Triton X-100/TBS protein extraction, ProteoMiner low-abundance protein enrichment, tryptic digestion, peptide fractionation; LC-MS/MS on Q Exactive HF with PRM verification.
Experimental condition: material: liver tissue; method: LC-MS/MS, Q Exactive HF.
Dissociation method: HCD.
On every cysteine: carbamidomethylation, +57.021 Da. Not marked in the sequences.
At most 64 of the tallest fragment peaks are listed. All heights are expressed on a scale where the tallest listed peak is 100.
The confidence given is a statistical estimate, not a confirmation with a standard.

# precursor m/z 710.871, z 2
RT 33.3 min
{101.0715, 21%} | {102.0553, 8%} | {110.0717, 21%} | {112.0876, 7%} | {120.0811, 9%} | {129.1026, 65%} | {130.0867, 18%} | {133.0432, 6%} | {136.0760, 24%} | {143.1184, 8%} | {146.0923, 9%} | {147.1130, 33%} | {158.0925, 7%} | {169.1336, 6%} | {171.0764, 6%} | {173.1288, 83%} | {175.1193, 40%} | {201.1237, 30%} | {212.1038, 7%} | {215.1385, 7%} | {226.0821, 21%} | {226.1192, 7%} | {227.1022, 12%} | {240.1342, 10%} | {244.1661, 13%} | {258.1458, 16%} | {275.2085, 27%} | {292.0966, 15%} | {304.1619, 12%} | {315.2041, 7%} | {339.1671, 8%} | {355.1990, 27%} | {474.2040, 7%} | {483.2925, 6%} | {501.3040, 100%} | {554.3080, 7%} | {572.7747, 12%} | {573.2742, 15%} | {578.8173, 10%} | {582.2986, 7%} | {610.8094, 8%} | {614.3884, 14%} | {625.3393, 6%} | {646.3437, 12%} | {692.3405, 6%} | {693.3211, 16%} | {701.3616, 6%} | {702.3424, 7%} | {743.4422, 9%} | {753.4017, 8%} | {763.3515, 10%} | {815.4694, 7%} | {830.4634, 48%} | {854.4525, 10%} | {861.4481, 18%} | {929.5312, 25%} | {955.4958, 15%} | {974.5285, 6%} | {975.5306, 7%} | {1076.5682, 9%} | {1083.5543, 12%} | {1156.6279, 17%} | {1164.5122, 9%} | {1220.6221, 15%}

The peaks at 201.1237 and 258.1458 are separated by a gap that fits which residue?
Here the gap is 57.0221, a match for glycine (G) with its residue mass of 57.0215.

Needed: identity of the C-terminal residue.
Residue: lysine (K).

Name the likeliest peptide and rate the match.
1) SLGSM(+15.99)VSEIPEKK 99%

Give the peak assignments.
147.11,y1+
275.21,y2+
501.30,y4+
614.39,y5+
830.46,y7+
929.53,y8+
1076.57,y9+
582.30,y10++
1220.62,y11+
610.81,y11++
201.12,b2+
258.15,b3+
129.10,y1-H2O+
130.09,y1-NH3+
483.29,y4-H2O+
1156.63,y11-CH4SO+
578.82,y11-CH4SO++
240.13,b3-H2O+
474.20,b5-H2O+
573.27,b6-H2O+
173.13,a2+
227.10,internal PE
292.10,internal GSM(+15.99)
355.20,internal PEK
102.06,immonium E

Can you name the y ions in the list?
y1, y2, y4, y5, y7, y8, y9, y10 and y11.

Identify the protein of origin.
UDP-glucuronosyltransferase 1A7 (UGT1A7, Q9HAW7), residues 303 to 315; it is shared, with other genes numbering 8.

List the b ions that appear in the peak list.
b2 and b3.

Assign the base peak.
Ion: y4+. m/z: 501.3040. Corresponds to the last 4 residues (PEKK), charge 1+.